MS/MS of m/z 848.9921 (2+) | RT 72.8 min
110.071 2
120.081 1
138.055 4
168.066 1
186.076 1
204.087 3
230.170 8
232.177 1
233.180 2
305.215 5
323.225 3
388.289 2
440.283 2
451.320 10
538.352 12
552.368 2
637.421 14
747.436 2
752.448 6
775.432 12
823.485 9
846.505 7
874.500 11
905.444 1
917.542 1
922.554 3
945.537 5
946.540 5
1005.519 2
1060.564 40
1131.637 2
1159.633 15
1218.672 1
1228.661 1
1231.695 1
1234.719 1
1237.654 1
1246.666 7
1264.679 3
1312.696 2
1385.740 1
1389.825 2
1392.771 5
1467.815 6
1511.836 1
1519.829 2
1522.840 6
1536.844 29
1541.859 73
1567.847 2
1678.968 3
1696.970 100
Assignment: (tmtpro)-Q(-nh3)PVYVADVSK(tmtpro) [likely]
Neutral mass: 1695.970 Da
Explained peaks:
  451.320 y_1
  538.352 y_2
  637.421 y_3
  752.448 y_4
  823.485 y_5
  922.554 y_6
  775.432 b_4
  874.500 b_5
  945.537 b_6
  1060.564 b_7
  1159.633 b_8
  1246.666 b_9
  1228.661 b_9-18
  747.436 a_4
  846.505 a_5
  917.542 a_6
  1131.637 a_8
  1218.672 a_9
  1696.970 p
  305.215 cleaved tag
  946.540 b_6+i

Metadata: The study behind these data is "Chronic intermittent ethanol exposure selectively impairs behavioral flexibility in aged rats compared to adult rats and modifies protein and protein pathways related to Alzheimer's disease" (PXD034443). organism=Rattus norvegicus. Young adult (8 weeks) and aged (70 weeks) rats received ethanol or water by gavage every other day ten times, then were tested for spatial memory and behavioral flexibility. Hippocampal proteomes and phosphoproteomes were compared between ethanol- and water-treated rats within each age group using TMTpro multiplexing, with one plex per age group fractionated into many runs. Conditions of this sample: material: hippocampus; time: young adult (8 weeks old at start); tmt mix: ethanol gavage and water gavage rats; fraction: 7. Digestion: trypsin. The mass spectrometer used for acquisition was Q Exactive HF.